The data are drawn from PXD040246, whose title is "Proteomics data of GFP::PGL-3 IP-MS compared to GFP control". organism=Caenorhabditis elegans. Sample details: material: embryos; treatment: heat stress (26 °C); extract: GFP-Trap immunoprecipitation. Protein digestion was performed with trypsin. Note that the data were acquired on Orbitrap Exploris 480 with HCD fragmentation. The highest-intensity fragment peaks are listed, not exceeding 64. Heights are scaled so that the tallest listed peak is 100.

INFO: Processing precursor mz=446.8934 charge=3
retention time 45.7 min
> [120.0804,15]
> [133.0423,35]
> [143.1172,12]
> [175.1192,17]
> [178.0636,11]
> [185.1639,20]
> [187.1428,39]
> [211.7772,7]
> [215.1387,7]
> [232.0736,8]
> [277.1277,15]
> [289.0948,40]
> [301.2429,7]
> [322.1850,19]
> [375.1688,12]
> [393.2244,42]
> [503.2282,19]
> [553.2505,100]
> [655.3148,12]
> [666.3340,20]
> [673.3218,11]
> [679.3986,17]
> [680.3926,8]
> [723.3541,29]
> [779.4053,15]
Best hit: TIC[Carbamidomethyl]QLGLC[Carbamidomethyl]AFR
ID confidence: very strong, 99%
PTMs: carbamidomethylation on C3 and carbamidomethylation on C8 | Calculated mass: 1337.6584 Da | Precursor mass error: -0.0 ppm | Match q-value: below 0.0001 | Source protein: Eukaryotic translation initiation factor 3 subunit C (eif-3.C, O02328) | Location: 570-580 | Organism: Caenorhabditis elegans | Order not shown by the fragments: T1-I2
Fragment matches:
120.0804	imm(F)
133.0423	imm(C(cam))
175.1192	y1
187.1428	a2
215.1387	b2
232.0736	int(C[Carbamidomethyl]A)
277.1277	y4^2
289.0948	int(C[Carbamidomethyl]Q)
322.1850	y2
375.1688	b3
393.2244	y3
503.2282	b4
553.2505	y4
655.3148	b6-H2O
666.3340	y5
673.3218	b6
723.3541	y6